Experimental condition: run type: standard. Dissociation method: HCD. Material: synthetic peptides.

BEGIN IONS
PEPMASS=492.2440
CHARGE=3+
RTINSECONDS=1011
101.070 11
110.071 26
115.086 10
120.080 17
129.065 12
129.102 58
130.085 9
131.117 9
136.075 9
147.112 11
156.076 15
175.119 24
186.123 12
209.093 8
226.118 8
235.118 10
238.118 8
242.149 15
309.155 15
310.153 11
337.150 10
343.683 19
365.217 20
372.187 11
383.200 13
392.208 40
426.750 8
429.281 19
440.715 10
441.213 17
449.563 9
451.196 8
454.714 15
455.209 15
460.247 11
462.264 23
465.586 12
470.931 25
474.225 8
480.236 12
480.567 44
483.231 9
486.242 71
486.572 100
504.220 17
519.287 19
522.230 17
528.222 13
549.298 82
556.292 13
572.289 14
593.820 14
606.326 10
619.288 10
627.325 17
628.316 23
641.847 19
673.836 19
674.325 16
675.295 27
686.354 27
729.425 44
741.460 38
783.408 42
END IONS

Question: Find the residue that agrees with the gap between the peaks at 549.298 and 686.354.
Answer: Observed 137.056, residue mass 137.059, matched to histidine (H).

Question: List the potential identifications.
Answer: {"QC(+57.02)GKAFPHSSSLR": "near certain, 99%"}

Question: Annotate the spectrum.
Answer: 101.070 is a1, 110.071 is immonium H, 120.080 is immonium F, 175.119 is y1, 186.123 is int. GK, 235.118 is int. PH, 343.683 is y6++, 383.200 is y7-H2O++, 392.208 is y7++, 454.714 is b8-H2O++, 455.209 is b8-NH3++, 462.264 is y4, 486.242 is precursor-H2O+++, 486.572 is precursor-NH3+++, 528.222 is b5-NH3, 549.298 is y5, 593.820 is y11++, 673.836 is y12++, 675.295 is b6-NH3, 686.354 is y6, 783.408 is y7

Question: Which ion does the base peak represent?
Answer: The signal at m/z 486.572 is annotated precursor-NH3+++: the whole peptide after loss of ammonia.

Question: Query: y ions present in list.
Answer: y1, y4, y5, y6, y7, y11 and y12.

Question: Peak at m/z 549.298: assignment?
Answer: m/z: 549.298 | Ion: y5 | Description: the last 5 residues (SSSLR), charge 1+